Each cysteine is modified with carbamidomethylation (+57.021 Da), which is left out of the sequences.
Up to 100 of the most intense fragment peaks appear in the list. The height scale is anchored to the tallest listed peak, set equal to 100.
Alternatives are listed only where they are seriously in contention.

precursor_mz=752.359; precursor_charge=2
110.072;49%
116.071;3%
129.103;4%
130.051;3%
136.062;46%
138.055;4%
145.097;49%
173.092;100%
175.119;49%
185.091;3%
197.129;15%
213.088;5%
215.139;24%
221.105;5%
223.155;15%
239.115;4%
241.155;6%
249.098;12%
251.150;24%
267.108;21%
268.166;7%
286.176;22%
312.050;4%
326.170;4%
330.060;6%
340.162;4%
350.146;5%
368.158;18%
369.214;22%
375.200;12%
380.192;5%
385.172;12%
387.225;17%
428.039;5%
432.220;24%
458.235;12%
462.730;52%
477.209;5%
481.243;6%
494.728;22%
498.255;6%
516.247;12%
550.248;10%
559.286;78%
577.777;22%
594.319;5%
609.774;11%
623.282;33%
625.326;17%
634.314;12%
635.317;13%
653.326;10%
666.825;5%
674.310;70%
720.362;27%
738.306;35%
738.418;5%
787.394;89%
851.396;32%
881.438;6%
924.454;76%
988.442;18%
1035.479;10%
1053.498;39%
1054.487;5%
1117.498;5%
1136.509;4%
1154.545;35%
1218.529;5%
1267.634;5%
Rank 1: TALTEHLDTM[Oxidation]AER
Assignment confidence: 99%
Theoretical neutral mass: 1502.7035 Da; Intensity explained: 78%; Bond coverage: 9 of 12; Residues whose order the peaks leave open: T1-A2, T9-M10, A11-E12
Fragment assignments: {"173.092": "b2", "787.394": "y7-CH4SO", "559.286": "y5-CH4SO", "924.454": "y8-CH4SO", "674.310": "y6-CH4SO", "462.730": "y8-CH4SO++", "110.072": "immonium H", "175.119": "y1", "145.097": "a2", "1053.498": "y9-CH4SO", "738.306": "y6", "1154.545": "y10-CH4SO", "623.282": "y5", "851.396": "y7", "720.362": "precursor-CH4SO++", "432.220": "b8-H2O++", "369.214": "b4-H2O", "286.176": "b3", "494.728": "y8++", "577.777": "y10-CH4SO++", "368.158": "int(TEH)", "988.442": "y8", "387.225": "b4", "635.317": "b6-H2O", "458.235": "y4-CH4SO", "375.200": "y3", "609.774": "y10++", "550.248": "y9-H2O++", "653.326": "b6", "268.166": "b3-H2O", "881.438": "b8", "498.255": "b5-H2O", "481.243": "int(LTEH)", "1218.529": "y10", "1117.498": "y9", "1267.634": "y11-CH4SO", "350.146": "int(TEH-H2O)", "380.192": "int(EHL)"}

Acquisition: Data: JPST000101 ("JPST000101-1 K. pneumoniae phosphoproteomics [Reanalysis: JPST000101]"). Sample from Klebsiella pneumoniae. Conditions of this sample: extract: phosphopeptide enrichment. Protein cleavage by trypsin. The peptides were measured on TripleTOF 5600.